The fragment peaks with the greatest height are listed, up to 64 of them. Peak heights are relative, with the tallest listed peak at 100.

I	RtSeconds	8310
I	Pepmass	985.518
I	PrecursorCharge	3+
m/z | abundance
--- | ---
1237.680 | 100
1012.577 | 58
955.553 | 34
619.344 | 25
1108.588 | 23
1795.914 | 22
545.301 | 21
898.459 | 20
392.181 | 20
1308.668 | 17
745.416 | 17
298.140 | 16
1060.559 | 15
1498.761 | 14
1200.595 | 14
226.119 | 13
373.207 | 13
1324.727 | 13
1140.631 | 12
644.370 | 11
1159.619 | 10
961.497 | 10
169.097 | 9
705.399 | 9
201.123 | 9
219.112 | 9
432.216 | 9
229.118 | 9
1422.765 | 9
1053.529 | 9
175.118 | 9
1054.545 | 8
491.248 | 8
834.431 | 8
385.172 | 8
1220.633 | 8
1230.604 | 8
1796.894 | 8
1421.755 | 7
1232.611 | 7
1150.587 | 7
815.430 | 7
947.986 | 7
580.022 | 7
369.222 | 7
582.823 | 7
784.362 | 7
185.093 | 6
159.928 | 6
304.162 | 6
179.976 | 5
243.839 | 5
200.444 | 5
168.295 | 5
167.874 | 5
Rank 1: DLYVQTLQVVPAESSSPQGPLTVLQER
Chance of being right: 99%
Close rivals: -
Theoretical neutral mass: 2953.5397 Da
Share of listed intensity explained: 72%
Protein match: Arrestin-C (ARR3, P36575)
Location: 74-100
Organism: Homo sapiens
Precursor neutral mass: 2953.532 Da
Explained peaks: 175.118 = y1; 304.162 = y2; 432.216 = y3; 545.301 = y4; 644.370 = y5; 745.416 = y6; 373.207 = y6++; 955.553 = y8; 1012.577 = y9; 1140.631 = y10; 1237.680 = y11; 619.344 = y11++; 1324.727 = y12; 1498.761 = y14; 1795.914 = y17; 898.459 = y17++; 947.986 = y18++; 229.118 = b2; 392.181 = b3; 491.248 = b4; 961.497 = b8; 1060.559 = b9; 1159.619 = b10; 815.430 = b7-H2O; 1796.894 = b17-H2O; 201.123 = a2; 169.097 = internal PA; 185.093 = internal SP; 226.119 = internal PQ; 298.140 = internal PAE; 385.172 = internal PAES

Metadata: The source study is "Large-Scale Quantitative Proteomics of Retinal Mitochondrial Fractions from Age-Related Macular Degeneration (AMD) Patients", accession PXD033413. The origin of the sample is Homo sapiens. Digestion was done with trypsin. What were the spectra measured on? Orbitrap Fusion Lumos.